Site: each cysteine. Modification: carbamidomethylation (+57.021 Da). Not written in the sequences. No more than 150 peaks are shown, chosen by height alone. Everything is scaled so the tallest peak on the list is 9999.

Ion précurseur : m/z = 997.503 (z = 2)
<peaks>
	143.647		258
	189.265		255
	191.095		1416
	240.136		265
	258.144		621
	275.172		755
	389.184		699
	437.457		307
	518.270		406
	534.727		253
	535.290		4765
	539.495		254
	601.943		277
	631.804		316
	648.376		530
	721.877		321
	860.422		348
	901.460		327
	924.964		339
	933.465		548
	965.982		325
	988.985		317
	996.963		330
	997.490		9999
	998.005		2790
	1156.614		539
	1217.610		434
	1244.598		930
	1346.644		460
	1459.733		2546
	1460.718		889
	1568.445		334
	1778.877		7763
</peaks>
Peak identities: 275.172 (y2 +QK), 535.290 (y4 +PY), 648.376 (y5 +L), 1156.614 (y9), 1778.877 (y15), 1217.610 (b11), 1346.644 (b12 +E), 1459.733 (b13 +L), 860.422 (b15^2 +PY), 258.144 (y2-NH3), 518.270 (y4-NH3), 988.985 (prec-NH3^2), 389.184 (int PYQ)
Peptide: SKPGEHTTHIEELPYQK (prob. 0.90)
PTMs: none
Elemental formula: C88H136N24O29
Calculated monoisotopic mass: 1992.9905 Da
Intensity explained: 49%
Cleavages seen: 6 of 16
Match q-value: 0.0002
Source protein: Uncharacterized protein (SRIMR7_14960, A0ABY3YZH0)
Location: 227-243
Taxon: Streptomyces rimosus
Residues the ladder does not order: S1-K2, P3-T8, H9-E11, P14-Y15, Q16-K17

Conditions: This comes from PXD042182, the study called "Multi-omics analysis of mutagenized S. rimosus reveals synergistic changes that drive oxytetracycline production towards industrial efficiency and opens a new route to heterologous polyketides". The biological source of the sample is Streptomyces rimosus subsp. rimosus. Recorded for this sample: material: cells. Digest: trypsin. The peptides were measured on Q Exactive HF. Fragment m/z values are singly charged equivalents where a charge could be assigned, and as recorded otherwise.